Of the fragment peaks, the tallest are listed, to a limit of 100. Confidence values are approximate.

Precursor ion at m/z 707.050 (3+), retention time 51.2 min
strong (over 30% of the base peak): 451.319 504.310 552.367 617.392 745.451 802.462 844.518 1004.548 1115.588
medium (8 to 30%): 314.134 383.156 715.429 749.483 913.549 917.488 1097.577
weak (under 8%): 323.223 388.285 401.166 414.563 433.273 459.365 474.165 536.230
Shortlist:
1) (tmtpro)-AGALQVC(cam)PTDSYTK(tmtpro) (near certain, 99%)
Protein match: Talin-2 (TLN2, Q9Y4G6) | Neutral mass: 2118.128 Da
Peak labels:
314.134 int PTD
401.166 int PTDS
433.273 b2+
451.319 y1+
474.165 int C(cam)PTD
504.310 b3+
552.367 y2+
617.392 b4+
715.429 y3+
745.451 b5+
802.462 y4+
844.518 b6+
917.488 y5+
1004.548 b7+
1097.577 y7-H2O+
1115.588 y7+

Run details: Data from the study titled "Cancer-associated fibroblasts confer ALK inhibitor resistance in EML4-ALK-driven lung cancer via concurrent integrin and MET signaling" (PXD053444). Source species: Homo sapiens. The sample: run type: fraction series; extract: whole proteome (no phospho-enrichment); tmt channels: vehicle (DMSO) or ALK inhibitor (AL1), monoculture or coculture with fibroblasts, 4 replicates each; fraction: 16. Protein digestion was performed with trypsin. Tandem mass spectra were obtained on Q Exactive.